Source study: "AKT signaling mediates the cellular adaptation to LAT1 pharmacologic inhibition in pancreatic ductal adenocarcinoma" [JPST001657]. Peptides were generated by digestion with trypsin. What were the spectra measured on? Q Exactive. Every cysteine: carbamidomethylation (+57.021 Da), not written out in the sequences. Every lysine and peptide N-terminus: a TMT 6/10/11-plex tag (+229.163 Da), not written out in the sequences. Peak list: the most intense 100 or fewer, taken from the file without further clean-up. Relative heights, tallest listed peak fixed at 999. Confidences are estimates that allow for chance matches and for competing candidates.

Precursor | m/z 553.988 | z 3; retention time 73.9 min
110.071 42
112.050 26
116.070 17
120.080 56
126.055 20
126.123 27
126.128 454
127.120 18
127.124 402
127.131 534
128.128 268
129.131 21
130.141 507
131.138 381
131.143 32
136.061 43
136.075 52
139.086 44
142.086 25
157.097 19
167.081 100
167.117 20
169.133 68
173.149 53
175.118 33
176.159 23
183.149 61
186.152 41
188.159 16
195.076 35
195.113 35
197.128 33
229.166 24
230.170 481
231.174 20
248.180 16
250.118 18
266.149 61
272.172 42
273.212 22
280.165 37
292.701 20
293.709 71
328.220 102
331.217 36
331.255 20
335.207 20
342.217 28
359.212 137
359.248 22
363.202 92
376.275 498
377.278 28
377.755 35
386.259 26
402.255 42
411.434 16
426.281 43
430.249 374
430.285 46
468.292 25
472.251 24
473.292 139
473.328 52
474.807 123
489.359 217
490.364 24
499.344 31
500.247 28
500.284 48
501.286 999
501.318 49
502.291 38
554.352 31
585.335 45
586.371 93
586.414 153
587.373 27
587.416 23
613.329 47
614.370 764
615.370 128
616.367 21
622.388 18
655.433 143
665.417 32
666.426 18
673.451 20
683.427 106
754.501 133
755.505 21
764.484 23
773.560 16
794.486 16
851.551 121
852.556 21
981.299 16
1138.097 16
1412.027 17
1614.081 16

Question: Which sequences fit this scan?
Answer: EAALPPVS[Phospho]PLK (very high, 99%)

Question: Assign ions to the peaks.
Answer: 126.12 tag reporter; 126.13 tag reporter; 127.12 tag reporter; 127.12 tag reporter; 127.13 tag reporter; 128.13 tag reporter; 129.13 tag reporter; 130.14 tag reporter; 131.14 tag reporter; 131.14 tag reporter; 167.12 internal PP-CO; 169.13 internal PV-CO; 195.11 internal PP; 197.13 internal PV; 230.17 cleaved tag; 231.17 cleaved tag isotope; 293.71 y(3)++; 328.22 y(4)-H3PO4++; 331.22 a(1)+; 359.21 b(1)+; 359.25 y(1)-NH3+; 376.28 y(1)+; 377.28 y(1)+ isotope; 377.76 y(5)-H3PO4++; 402.26 a(2)+; 426.28 y(6)-H3PO4++; 430.25 b(2)+; 473.29 a(3)+; 474.81 y(7)-H3PO4++; 489.36 y(2)+; 490.36 y(2)+ isotope; 501.29 b(3)+; 502.29 b(3)+ isotope; 586.37 a(4)+; 586.41 y(3)+; 587.37 a(4)+ isotope; 587.42 y(3)+ isotope; 614.37 b(4)+; 615.37 b(4)+ isotope; 655.43 y(4)-H3PO4+; 754.50 y(5)-H3PO4+; 755.51 y(5)-H3PO4+ isotope; 851.55 y(6)-H3PO4+; 852.56 y(6)-H3PO4+ isotope

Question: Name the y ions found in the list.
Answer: y1, y2 and y3.